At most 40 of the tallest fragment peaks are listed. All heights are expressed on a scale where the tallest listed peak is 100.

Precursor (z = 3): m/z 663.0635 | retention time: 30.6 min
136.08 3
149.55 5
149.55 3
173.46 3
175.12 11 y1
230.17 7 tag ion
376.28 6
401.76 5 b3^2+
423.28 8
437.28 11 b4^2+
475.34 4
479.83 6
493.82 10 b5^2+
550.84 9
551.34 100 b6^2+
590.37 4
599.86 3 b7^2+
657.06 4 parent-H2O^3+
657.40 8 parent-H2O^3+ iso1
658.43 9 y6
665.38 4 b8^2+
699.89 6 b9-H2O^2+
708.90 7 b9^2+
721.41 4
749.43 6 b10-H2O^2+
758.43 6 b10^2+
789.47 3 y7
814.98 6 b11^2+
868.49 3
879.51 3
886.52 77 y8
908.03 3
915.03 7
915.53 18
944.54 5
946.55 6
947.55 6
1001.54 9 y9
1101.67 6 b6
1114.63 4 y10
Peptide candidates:
#1 [+229.1629]-TK[+229.1629]NALDPMSVLLAR (confidence 99%)
Error: -0.7 ppm; Cleavages seen: 10 of 13; Organism: Homo sapiens; Neutral mass: 1986.169 Da; Order not shown by the fragments: T1-N3, L12-A13

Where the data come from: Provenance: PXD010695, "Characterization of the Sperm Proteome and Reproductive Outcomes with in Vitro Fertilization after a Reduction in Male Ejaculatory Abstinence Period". The sample is from Homo sapiens. Cleaved with trypsin. Spectra were acquired by HCD fragmentation; the instrument was Orbitrap Fusion.